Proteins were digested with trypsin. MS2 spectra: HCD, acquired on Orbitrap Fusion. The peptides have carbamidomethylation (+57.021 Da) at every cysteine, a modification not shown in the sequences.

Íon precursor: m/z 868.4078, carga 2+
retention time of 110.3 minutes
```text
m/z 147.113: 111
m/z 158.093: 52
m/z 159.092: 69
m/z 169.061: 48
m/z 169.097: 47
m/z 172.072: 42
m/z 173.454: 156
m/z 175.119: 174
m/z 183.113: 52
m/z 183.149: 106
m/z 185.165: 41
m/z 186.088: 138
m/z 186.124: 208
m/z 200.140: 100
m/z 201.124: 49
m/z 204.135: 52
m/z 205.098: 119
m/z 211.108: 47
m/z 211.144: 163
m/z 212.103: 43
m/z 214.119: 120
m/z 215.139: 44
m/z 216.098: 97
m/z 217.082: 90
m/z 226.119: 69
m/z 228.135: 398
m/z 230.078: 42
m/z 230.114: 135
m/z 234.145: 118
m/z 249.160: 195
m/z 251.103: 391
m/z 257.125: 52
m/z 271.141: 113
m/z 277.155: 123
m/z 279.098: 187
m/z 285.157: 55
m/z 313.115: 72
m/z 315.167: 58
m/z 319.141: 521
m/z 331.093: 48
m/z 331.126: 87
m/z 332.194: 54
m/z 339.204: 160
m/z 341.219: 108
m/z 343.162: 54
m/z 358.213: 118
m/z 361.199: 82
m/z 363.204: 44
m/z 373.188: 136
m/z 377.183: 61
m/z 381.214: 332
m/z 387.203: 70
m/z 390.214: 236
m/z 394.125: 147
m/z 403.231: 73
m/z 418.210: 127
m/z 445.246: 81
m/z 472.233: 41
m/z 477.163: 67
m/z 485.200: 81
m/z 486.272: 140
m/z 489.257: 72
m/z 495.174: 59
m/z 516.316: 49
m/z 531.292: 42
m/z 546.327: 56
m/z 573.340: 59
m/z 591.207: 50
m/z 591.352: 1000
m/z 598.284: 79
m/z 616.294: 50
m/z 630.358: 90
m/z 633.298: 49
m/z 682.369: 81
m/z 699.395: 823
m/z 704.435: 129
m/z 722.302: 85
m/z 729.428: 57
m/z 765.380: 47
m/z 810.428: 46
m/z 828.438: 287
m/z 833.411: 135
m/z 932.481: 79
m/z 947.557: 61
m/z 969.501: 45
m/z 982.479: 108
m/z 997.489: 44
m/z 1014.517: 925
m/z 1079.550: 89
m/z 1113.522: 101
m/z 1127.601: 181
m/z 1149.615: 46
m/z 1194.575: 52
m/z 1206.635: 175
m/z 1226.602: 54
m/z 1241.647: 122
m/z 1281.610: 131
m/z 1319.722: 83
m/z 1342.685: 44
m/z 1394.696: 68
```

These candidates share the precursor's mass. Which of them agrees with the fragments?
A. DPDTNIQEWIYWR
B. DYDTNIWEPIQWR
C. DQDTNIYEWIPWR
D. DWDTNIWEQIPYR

The answer is B.

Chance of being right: 99%
Ion assignments:
* 158.093 = y(1)-NH3+
* 159.092 = imm. W
* 175.119 = y(1)+
* 251.103 = a(2)+
* 279.098 = b(2)+
* 313.115 = int. DTN-H2O
* 331.126 = int. DTN
* 339.204 = int. PIQ
* 361.199 = y(2)+
* 394.125 = b(3)+
* 472.233 = y(3)-NH3+
* 477.163 = b(4)-H2O+
* 489.257 = y(3)+
* 495.174 = b(4)+
* 591.207 = b(5)-H2O+
* 682.369 = y(5)-NH3+
* 699.395 = y(5)+
* 722.302 = b(6)+
* 810.428 = y(6)-H2O+
* 828.438 = y(6)+
* 997.489 = y(7)-NH3+
* 1014.517 = y(7)+
* 1127.601 = y(8)+
* 1241.647 = y(9)+
* 1342.685 = y(10)+
Probable second peptide in the scan: LNILSDFVTVNENTR (2+), giving b(2)+ 228.135, b(3)+ 341.219, y(5)+ 633.298, y(7)+ 833.411, y(8)+ 932.481, y(9)+ 1079.550, y(10)+ 1194.575, y(11)+ 1281.610, y(12)+ 1394.696